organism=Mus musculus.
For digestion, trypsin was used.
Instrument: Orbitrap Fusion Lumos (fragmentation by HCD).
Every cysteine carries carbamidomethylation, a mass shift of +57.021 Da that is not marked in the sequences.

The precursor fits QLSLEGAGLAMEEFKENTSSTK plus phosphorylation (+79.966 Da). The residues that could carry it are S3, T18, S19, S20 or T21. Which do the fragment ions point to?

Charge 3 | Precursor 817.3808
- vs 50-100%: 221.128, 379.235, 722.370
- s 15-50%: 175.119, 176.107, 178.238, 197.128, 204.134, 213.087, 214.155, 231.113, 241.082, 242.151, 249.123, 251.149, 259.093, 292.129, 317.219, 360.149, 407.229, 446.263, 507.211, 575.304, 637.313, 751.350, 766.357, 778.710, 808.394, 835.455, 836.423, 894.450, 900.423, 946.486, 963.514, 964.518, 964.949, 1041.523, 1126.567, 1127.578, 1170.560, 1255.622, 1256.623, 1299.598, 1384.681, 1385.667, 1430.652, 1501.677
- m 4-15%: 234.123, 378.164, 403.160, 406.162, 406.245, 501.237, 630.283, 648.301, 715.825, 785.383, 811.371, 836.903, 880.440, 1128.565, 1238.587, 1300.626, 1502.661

The assignment to S3 agrees with y7 at 766.357, y8 at 894.450 and y17++ at 900.423, while the assignment to T18 does not. The ion evidence from y7 at 766.357, y8 at 894.450 and y17++ at 900.423 matches a modified S3 and not a modification on S19. S3 accounts for y7 at 766.357, y8 at 894.450 and y17++ at 900.423, which S20 cannot do. The modification sits at S3, so the peptide is QLS(+79.97)LEGAGLAMEEFKENTSSTK.

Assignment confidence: very high, 99%
Ions assigned: 637.313 [y6], 766.357 [y7], 894.450 [y8], 1041.523 [y9], 1170.560 [y10], 1299.598 [y11], 1430.652 [y12], 715.825 [y12++], 1501.677 [y13], 751.350 [y13++], 900.423 [y17++], 964.949 [y18++], 242.151 [b2], 214.155 [a2], 811.371 [precursor-H2O+++], 406.162 [internal EEF]
Probably co-isolated: FTEEYQLFEELGK, charge 2, m/z 816.89; its peaks: 204.134 [y2], 249.123 [b2], 317.219 [y3], 378.164 [b3], 446.263 [y4], 507.211 [b4], 575.304 [y5], 722.370 [y6], 835.455 [y7], 963.514 [y8], 1255.622 [y10]